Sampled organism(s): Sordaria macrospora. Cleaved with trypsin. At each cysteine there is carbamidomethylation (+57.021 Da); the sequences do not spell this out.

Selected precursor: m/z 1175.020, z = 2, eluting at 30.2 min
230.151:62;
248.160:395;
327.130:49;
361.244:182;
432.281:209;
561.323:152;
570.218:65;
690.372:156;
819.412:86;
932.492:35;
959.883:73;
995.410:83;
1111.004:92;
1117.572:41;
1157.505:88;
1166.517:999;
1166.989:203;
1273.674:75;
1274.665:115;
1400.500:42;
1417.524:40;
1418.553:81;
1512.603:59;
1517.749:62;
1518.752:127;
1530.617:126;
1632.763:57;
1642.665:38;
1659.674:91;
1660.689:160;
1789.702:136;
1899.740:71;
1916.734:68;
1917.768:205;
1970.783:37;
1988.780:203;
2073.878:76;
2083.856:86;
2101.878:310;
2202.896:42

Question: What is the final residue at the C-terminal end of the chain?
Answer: Lysine [K].

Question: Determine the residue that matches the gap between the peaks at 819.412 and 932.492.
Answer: The gap comes to 113.080. The residue that fits is leucine or isoleucine (L/I), residue mass 113.084.

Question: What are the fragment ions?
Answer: 230.151: y2-H2O; 248.160: y2; 327.130: b3-H2O; 361.244: y3; 432.281: y4; 561.323: y5; 570.218: b5-H2O; 690.372: y6; 819.412: y7; 932.492: y8; 1117.572: y10; 1166.517: precursor-NH3²⁺; 1273.674: y11; 1400.500: b12-NH3; 1417.524: b12; 1512.603: b13-H2O; 1517.749: y13; 1530.617: b13; 1632.763: y14; 1642.665: b14-NH3; 1659.674: b14; 1660.689: b14 13C; 1899.740: b16-H2O; 1917.768: b16; 1970.783: b17-H2O; 1988.780: b17; 2073.878: a18; 2083.856: b18-H2O; 2101.878: b18; 2202.896: b19

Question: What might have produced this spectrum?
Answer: ESQNEEDEDRGQLEEEALTK
Confidence: secure
Other candidates: nothing close